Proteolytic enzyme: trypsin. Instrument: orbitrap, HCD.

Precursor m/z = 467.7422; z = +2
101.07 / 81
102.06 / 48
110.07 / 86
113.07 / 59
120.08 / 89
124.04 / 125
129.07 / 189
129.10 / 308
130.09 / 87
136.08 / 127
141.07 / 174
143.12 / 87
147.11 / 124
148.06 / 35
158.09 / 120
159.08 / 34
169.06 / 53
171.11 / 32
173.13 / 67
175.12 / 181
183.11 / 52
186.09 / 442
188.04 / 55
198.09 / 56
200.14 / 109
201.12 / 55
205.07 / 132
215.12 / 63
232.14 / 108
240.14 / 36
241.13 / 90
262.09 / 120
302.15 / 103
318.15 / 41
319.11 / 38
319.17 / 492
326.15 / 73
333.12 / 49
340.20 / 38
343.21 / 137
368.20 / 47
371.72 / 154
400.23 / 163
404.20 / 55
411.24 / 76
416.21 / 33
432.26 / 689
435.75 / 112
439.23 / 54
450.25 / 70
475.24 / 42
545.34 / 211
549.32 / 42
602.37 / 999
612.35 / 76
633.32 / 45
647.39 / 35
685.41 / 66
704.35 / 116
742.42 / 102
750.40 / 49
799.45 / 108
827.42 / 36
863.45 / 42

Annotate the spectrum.
175.12 y1; 232.14 y2; 319.17 y3; 432.26 y4; 545.34 y5; 602.37 y6; 863.45 y9; 129.07 b2; 186.09 b3; 333.12 b4; 215.12 y2-NH3; 302.15 y3-NH3; 685.41 y7-CH4SO; 742.42 y8-CH4SO; 799.45 y9-CH4SO; 326.15 b5-CH4SO; 439.23 b6-CH4SO; 101.07 a2; 158.09 a3; 435.75 precursor-CH4SO++; 143.12 int GL-CO; 171.11 int GL; 173.13 int IS-CO; 183.11 int IS-H2O; 201.12 int IS; 205.07 int GM[Oxidation]; 262.09 int GGM[Oxidation]; 318.15 int M[Oxidation]GL; 319.11 int GGM[Oxidation]G

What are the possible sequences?
AGGM[Oxidation]GLISGR
Reliability: 0.99